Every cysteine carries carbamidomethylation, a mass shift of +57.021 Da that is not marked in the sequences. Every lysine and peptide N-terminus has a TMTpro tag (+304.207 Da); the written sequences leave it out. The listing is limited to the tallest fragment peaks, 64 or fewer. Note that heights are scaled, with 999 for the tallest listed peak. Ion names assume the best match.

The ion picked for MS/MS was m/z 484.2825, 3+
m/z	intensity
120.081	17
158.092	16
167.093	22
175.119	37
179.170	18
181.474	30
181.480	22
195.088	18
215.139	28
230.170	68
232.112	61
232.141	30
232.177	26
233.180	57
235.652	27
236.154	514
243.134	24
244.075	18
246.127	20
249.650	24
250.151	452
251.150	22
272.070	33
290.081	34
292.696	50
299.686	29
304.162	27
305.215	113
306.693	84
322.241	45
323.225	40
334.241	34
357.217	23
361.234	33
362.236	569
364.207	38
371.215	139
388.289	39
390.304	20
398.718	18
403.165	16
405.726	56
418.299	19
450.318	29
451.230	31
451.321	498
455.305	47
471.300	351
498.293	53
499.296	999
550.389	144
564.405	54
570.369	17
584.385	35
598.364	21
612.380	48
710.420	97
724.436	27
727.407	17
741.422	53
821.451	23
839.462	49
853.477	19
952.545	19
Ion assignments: internal LE-CO = 215.139; internal LE = 243.134; b2 2+ = 250.151; internal HL = 251.150; internal EC-H2O = 272.070; internal EC = 290.081; tag ion = 305.215; b3 2+ = 306.693; a1 = 334.241; b1 = 362.236; b4 2+ = 371.215; internal LEC = 403.165; b5 2+ = 451.230; y1 = 451.321; a2 = 471.300; b2 = 499.296; y2 = 550.389; a3 = 584.385; b3 = 612.380; y3 = 710.420; b4 = 741.422; y4-H2O = 821.451; y4 = 839.462; y5 = 952.545
Assignment: GHLECVK (confidence 0.99)
Calculated mass: 1449.8259 Da | Error: -0.2 ppm | Explained intensity: 69% | Bond coverage: 6 of 6 | Residues the ladder does not order: none

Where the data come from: The study's record names Homo sapiens and Mus musculus. The study tests whether the enzyme PCMT1 forms the C-terminal cyclic imide degron recognised by cereblon (CRBN), and how PCMT1 and CRBN regulate substrates such as GLUL and PPA1. The deposited runs are high-pH fractions of one TMT-multiplexed proteome of hippocampus from wild-type and Crbn knockout mice, with 4 mice per genotype. Experimental condition: run type: fraction series; material: hippocampus; tmt channels: wild type and Crbn knockout mice (4 each); fraction: 7. Digestion: trypsin. Acquired on Orbitrap Eclipse with HCD.